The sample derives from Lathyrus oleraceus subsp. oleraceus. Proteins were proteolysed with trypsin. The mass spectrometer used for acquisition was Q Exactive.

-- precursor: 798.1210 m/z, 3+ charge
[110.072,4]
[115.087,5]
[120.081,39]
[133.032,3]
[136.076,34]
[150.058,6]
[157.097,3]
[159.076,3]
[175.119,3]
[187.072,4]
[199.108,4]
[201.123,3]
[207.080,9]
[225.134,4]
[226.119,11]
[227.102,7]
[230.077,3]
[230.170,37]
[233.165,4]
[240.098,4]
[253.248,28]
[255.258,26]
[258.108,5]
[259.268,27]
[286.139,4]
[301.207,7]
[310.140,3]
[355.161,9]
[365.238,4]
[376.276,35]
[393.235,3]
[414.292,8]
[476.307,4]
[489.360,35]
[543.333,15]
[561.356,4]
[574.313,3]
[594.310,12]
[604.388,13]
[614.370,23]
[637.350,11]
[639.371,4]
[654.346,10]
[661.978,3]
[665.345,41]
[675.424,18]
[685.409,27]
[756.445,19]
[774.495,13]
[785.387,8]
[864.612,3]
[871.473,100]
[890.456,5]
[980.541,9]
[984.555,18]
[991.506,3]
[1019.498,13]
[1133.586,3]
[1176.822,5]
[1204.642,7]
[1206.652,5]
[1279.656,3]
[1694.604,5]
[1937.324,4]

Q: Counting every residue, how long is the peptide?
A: The peptide has 19 residues.

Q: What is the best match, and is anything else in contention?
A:
#1 [+229.1629]-AIEAAADIYGVDSIVADIK[+229.1629] (confidence 99%)

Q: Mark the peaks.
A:
m/z 136.076: imm. Y
m/z 157.097: int(GV)
m/z 159.076: int(AD-CO)
m/z 187.072: int(AD)
m/z 201.123: int(SI)
m/z 230.170: whole tag
m/z 258.108: int(AAD)
m/z 286.139: int(VAD)
m/z 301.207: b1
m/z 376.276: y1
m/z 414.292: b2
m/z 489.360: y2
m/z 543.333: b3
m/z 604.388: y3
m/z 614.370: b4
m/z 675.424: y4
m/z 685.409: b5
m/z 756.445: b6
m/z 774.495: y5
m/z 871.473: b7
m/z 984.555: b8
m/z 1204.642: b10

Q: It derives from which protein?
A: HMA domain-containing protein (KIW84_075306, A0A9D4ZXX1, Pisum sativum), residues 173 to 191 (shared; other genes: 1).